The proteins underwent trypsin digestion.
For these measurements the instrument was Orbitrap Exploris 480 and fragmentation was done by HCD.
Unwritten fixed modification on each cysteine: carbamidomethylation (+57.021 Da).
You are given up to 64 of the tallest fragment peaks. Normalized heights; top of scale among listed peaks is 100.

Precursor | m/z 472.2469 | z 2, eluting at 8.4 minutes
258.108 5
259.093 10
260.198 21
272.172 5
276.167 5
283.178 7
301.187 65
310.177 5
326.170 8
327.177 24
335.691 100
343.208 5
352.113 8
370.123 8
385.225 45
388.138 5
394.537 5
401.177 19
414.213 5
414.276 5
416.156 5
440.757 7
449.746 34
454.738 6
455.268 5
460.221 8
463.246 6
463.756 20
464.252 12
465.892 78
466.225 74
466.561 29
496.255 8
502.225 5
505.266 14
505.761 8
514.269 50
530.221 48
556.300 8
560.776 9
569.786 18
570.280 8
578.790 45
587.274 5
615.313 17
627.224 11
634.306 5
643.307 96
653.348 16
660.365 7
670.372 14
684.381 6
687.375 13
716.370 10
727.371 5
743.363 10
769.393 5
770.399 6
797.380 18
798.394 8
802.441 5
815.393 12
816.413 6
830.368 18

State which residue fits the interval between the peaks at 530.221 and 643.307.
A difference of 113.086 is observed; it matches leucine or isoleucine (L/I), residue mass 113.084.

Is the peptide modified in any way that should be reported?
No modifications to list.

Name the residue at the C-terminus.
Lysine, K.

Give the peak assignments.
  643.307 b5
  301.187 y3
  530.221 b4
  401.177 b3
  797.380 b7
  615.313 a5
  283.178 y3-H2O
  463.246 p-H2O^2+
  502.225 a4
  414.276 y4

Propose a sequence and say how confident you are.
REDELPGK [firm, 98%]

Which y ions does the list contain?
y3 and y4.

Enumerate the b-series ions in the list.
b3, b4, b5 and b7.

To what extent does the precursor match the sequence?
Against the calculated m/z of 472.2458, the error is +2.3 ppm.